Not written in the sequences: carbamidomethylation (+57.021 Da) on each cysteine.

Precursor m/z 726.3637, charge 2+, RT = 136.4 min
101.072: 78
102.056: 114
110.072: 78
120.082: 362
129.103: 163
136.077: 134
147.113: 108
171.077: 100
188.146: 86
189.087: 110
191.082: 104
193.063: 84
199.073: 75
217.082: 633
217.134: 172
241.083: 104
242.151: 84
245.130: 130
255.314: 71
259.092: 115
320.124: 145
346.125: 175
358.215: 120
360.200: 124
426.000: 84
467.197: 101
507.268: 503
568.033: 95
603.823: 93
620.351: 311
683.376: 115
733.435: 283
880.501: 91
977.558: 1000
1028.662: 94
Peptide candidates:
#1 TDEEPFLIFANR (secure)
Formula: C66H98N16O21
Monoisotopic mass: 1450.7092 Da
Error: +2.5 ppm
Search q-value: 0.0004
Protein: Prolow-density lipoprotein receptor-related protein 1 (LRP1, Q07954)
Location: 3025-3036
Peptide ends: one end was not made by the enzyme
Identified fragments: 360.20 y3 | 507.27 y4 | 620.35 y5 | 733.44 y6 | 880.50 y7 | 977.56 y8 | 217.08 b2 | 346.13 b3 | 199.07 b2-H2O | 189.09 a2 | 217.13 internal PF-CO | 241.08 internal EE-H2O | 245.13 internal PF | 259.09 internal EE | 358.22 internal PFL | 102.06 immonium E | 120.08 immonium F

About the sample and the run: The sample originates from Homo sapiens. The sample: material: brain tumor tissue; clinical group: meningioma. The sample was digested using trypsin. Fragmentation was carried out by HCD, with Q Exactive as the instrument.